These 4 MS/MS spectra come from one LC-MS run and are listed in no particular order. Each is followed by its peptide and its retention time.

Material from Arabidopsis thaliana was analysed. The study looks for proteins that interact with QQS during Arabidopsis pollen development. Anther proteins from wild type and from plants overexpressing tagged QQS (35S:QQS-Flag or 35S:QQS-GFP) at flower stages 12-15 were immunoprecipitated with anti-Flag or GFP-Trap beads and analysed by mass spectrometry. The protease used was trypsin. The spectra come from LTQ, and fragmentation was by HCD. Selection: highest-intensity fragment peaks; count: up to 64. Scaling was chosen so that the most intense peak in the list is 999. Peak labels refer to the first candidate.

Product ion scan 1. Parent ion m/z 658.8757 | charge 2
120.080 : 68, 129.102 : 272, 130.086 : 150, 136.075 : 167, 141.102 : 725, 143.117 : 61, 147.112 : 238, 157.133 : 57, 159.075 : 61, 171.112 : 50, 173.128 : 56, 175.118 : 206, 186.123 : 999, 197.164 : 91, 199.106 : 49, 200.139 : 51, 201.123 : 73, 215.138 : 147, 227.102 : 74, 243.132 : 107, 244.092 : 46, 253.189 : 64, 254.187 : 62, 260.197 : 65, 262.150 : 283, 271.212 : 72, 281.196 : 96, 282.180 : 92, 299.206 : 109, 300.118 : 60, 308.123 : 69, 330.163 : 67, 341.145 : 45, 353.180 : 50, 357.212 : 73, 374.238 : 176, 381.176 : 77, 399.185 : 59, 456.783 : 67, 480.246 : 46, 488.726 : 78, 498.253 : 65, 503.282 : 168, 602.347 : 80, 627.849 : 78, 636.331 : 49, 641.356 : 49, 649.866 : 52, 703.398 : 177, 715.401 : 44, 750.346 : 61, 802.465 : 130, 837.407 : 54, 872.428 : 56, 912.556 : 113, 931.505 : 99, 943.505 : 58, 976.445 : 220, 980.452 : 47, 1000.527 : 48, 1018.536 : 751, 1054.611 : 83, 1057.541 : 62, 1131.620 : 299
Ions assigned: 147.112 [y1+ +K]; 260.197 [y2+ +L]; 374.238 [y3+ +N]; 503.282 [y4+ +E]; 602.347 [y5+ +V]; 703.398 [y6+ +T]; 802.465 [y7+ +V]; 931.505 [y8+ +E]; 1018.536 [y9+ +S]; 1131.620 [y10+ +L]; 186.123 [b1+ +[+57.0215]-K]; 299.206 [b2+ +L]; 715.401 [b6+]; 943.505 [b8+ +VE]; 1057.541 [b9+ +N]; 129.102 [y1-H2O+]; 130.086 [y1-NH3+]; 357.212 [y3-NH3+]; 1000.527 [y9-H2O+]; 281.196 [b2-H2O+]; 282.180 [b2-NH3+]; 498.253 [b4-NH3+]; 271.212 [a2+]; 649.866 [prec-H2O++]; 173.128 [int. LS-CO]; 201.123 [int. LS]; 244.092 [int. EN]; 330.163 [int. LSE]
Assignment: [+57.0215]-KLSEVTVENLK (90%)
Elution time: 15.8 minutes

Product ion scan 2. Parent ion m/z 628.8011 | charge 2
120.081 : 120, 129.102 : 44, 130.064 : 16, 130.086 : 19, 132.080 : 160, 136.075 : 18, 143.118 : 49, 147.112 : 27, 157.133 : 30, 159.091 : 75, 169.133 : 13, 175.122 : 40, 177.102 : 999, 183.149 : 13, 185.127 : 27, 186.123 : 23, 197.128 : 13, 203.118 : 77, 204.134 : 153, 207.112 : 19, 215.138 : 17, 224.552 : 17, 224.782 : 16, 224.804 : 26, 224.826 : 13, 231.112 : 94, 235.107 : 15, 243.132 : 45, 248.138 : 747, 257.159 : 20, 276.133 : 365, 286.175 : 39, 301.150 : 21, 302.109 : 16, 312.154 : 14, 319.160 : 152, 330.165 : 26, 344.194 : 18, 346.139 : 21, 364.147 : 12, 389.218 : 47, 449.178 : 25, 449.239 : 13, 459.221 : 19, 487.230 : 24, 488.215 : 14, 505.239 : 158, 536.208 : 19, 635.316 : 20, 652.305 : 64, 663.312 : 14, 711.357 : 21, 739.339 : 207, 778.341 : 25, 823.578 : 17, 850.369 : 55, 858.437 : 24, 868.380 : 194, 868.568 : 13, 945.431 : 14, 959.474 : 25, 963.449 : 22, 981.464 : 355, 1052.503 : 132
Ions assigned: 147.112 [y1+ +K]; 204.134 [y2+ +G]; 319.160 [y3+ +D]; 505.239 [y4+ +W]; 652.305 [y5+ +F]; 739.339 [y6+ +S]; 868.380 [y7+ +E]; 981.464 [y8+ +L]; 1052.503 [y9+ +A]; 276.133 [b2+ +[+57.0215]-FA]; 389.218 [b3+ +L]; 129.102 [y1-H2O+]; 130.086 [y1-NH3+]; 186.123 [y2-H2O+]; 301.150 [y3-H2O+]; 487.230 [y4-H2O+]; 488.215 [y4-NH3+]; 850.369 [y7-H2O+]; 963.449 [y8-H2O+]; 177.102 [a1+]; 248.138 [a2+]; 157.133 [int. AL-CO]; 185.127 [int. AL]; 207.112 [int. SF-CO]; 215.138 [int. LE-CO]; 235.107 [int. SF]; 243.132 [int. LE]; 312.154 [int. LES-H2O]; 330.165 [int. LES]; 346.139 [int. ESF-H2O]; 364.147 [int. ESF]; 449.178 [int. FWD]; 120.081 [immonium F]; 159.091 [immonium W]
Assignment: [+57.0215]-FALESFWDGK (85%)
Elution time: 26.7 minutes

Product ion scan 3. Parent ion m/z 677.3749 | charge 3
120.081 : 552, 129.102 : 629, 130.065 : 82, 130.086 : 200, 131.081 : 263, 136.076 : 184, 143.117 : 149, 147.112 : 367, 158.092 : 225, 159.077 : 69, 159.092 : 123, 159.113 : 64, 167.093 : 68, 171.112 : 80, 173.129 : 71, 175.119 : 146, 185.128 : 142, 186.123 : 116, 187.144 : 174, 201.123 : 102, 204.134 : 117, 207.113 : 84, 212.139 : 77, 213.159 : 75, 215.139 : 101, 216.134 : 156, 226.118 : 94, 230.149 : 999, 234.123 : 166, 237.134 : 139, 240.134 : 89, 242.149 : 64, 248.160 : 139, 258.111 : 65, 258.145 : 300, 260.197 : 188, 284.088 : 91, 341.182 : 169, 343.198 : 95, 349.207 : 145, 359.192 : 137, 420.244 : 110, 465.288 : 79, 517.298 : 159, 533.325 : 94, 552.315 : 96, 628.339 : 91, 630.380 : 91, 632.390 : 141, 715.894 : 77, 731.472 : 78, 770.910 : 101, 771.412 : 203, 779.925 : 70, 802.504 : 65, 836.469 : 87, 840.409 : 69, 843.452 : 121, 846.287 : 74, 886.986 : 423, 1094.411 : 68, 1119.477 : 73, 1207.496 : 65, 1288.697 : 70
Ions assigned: 147.112 [y1+ +K]; 248.160 [y2+ +T]; 349.207 [y3+ +T]; 420.244 [y4+ +A]; 533.325 [y5+ +L]; 632.390 [y6+ +V]; 731.472 [y7+ +V]; 802.504 [y8+ +A]; 1288.697 [y12+]; 715.894 [y14++ +AA]; 779.925 [y15++ +Q]; 836.469 [y16++ +I]; 886.986 [y17++ +T]; 159.077 [b1+ +[+57.0215]-T]; 258.145 [b2+ +V]; 359.192 [b3+ +T]; 129.102 [y1-H2O+]; 130.086 [y1-NH3+]; 770.910 [y15-H2O++]; 771.412 [y15-NH3++]; 240.134 [b2-H2O+]; 341.182 [b3-H2O+]; 840.409 [b8-NH3+]; 131.081 [a1+]; 230.149 [a2+]; 143.117 [int. AV-CO]; 171.112 [int. AV]; 173.129 [int. VT-CO]; 185.128 [int. LA]; 187.144 [int. TI-CO]; 201.123 [int. VT]; 213.159 [int. VL]; 215.139 [int. TI]; 242.149 [int. IQ]; 343.198 [int. TIQ]
Assignment: [+57.0215]-TVTIQAADKDQAVVLATTK (85%)
Elution time: 19.0 minutes

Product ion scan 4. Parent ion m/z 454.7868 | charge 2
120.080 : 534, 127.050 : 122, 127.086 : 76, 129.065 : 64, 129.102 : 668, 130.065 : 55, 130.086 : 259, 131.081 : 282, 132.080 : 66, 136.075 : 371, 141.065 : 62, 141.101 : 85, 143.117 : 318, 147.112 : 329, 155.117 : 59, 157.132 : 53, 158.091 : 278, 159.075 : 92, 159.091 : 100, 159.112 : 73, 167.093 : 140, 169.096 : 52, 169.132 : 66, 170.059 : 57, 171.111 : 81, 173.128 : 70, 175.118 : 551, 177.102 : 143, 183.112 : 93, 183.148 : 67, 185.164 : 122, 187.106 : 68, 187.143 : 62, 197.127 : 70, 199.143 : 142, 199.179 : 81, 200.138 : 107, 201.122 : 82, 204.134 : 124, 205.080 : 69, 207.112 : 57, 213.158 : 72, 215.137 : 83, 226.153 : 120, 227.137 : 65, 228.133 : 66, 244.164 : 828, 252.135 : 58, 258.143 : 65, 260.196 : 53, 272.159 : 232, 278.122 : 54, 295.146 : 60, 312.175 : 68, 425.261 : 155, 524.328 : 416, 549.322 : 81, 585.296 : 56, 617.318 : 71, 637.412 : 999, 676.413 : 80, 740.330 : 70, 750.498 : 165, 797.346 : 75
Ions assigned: 175.118 [y1+ +R]; 312.175 [y2+ +H]; 425.261 [y3+ +I]; 524.328 [y4+ +V]; 637.412 [y5+ +I]; 750.498 [y6+ +L]; 159.075 [b1+ +[+57.0215]-T]; 272.159 [b2+ +L]; 158.091 [y1-NH3+]; 295.146 [y2-NH3+]; 131.081 [a1+]; 244.164 [a2+]; 185.164 [int. IV-CO]; 213.158 [int. IV]
Assignment: [+57.0215]-TLIVIHR (85%)
Elution time: 16.8 minutes